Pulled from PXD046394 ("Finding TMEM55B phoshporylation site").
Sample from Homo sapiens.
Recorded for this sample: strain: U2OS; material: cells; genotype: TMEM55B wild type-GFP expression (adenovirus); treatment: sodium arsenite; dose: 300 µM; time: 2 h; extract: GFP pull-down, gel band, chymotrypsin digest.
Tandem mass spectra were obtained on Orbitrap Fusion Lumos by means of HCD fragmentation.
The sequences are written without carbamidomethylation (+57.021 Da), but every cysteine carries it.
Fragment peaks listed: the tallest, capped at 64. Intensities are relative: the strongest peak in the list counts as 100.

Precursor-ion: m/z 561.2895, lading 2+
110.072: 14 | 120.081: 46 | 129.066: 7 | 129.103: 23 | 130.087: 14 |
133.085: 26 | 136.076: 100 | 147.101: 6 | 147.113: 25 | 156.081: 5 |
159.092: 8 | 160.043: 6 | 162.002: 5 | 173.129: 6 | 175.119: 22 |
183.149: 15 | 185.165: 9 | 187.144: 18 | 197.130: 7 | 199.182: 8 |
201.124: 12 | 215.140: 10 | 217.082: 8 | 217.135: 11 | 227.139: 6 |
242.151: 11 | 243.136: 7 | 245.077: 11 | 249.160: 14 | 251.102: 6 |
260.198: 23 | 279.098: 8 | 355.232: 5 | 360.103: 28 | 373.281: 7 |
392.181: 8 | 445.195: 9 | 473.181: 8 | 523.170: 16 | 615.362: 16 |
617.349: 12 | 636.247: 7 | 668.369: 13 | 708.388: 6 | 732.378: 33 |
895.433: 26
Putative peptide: [Acetyl]-ALYDEDLLK
Confidence in the match: 99%
Monoisotopic mass: 1120.5652 Da; Bonds covered: 6 of 8; Residues the ladder does not order: A1-L2, E5-D6
Peak annotations:
110.072: 14 = ? | 120.081: 46 = ? | 129.066: 7 = ? | 129.103: 23 = y1-H2O+ | 130.087: 14 = y1-NH3+ |
133.085: 26 = ? | 136.076: 100 = Y immonium | 147.101: 6 = ? | 147.113: 25 = y1+ | 156.081: 5 = ? |
159.092: 8 = ? | 160.043: 6 = ? | 162.002: 5 = ? | 173.129: 6 = ? | 175.119: 22 = ? |
183.149: 15 = ? | 185.165: 9 = ? | 187.144: 18 = ? | 197.130: 7 = ? | 199.182: 8 = ? |
201.124: 12 = ? | 215.140: 10 = ? | 217.082: 8 = ? | 217.135: 11 = ? | 227.139: 6 = b2+ |
242.151: 11 = ? | 243.136: 7 = ? | 245.077: 11 = ? | 249.160: 14 = ? | 251.102: 6 = ? |
260.198: 23 = y2+ | 279.098: 8 = ? | 355.232: 5 = ? | 360.103: 28 = DED internal | 373.281: 7 = y3+ |
392.181: 8 = LYD internal | 445.195: 9 = ? | 473.181: 8 = ? | 523.170: 16 = YDED internal | 615.362: 16 = ? |
617.349: 12 = y5+ | 636.247: 7 = ? | 668.369: 13 = ? | 708.388: 6 = ? | 732.378: 33 = y6+ |
895.433: 26 = y7+